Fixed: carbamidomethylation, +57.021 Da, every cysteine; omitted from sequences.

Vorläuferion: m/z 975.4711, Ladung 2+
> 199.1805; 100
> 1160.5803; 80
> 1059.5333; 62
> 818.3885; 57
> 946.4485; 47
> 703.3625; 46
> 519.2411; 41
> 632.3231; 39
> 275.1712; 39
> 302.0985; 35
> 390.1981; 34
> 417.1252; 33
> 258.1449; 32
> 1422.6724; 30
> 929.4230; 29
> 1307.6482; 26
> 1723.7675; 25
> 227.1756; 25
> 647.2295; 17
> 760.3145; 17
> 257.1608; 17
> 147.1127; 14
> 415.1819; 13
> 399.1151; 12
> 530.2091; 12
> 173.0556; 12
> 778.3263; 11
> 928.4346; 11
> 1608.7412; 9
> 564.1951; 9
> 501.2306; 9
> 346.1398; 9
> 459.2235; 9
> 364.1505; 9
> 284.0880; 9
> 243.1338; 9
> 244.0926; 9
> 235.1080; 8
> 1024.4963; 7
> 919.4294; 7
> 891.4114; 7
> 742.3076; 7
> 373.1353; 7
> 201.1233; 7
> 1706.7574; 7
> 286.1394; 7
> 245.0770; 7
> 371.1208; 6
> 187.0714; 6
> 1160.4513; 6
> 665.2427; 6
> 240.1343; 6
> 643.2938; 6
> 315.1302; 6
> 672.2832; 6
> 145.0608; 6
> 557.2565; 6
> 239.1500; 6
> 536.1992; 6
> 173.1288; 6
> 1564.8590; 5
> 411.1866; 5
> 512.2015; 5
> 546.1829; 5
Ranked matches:
#1 LLDGEDFTLQDALEDQK - firm, 99%
Modifications: none; Formula: C84H132N20O33; Calculated monoisotopic mass: 1948.9266 Da; Error: +0.6 ppm; Bond coverage: 14 of 16; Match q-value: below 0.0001; Organism: Dicentrarchus labrax; Observed mass: 1948.928 Da; Residues whose order the peaks leave open: G4-E5
Fragment annotation: 145.0608 is int DG-CO, 147.1127 is y1, 173.0556 is int DG, 187.0714 is int GE, 199.1805 is a2, 227.1756 is b2, 243.1338 is int LE, 244.0926 is int QD, 245.0770 is int ED, 257.1608 is y2-H2O, 258.1449 is y2-NH3, 275.1712 is y2, 284.0880 is int DGE-H2O, 286.1394 is int LDG, 302.0985 is int DGE, 315.1302 is int QDA, 346.1398 is int DFT-H2O, 364.1505 is int DFT, 373.1353 is int EDQ, 390.1981 is y3, 415.1819 is int LDGE, 417.1252 is int DGED, 501.2306 is y4-H2O, 519.2411 is y4, 632.3231 is y5, 643.2938 is b6, 703.3625 is y6, 818.3885 is y7, 891.4114 is b8, 928.4346 is y8-H2O, 929.4230 is y8-NH3, 946.4485 is y8, 1059.5333 is y9, 1160.5803 is y10, 1307.6482 is y11, 1422.6724 is y12, 1608.7412 is y14, 1723.7675 is y15

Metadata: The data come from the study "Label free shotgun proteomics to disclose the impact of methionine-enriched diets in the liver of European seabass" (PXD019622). The material is from Dicentrarchus labrax. Conditions of this sample: material: liver; time: 85 days of feeding. Protease: trypsin. Acquired on Q Exactive.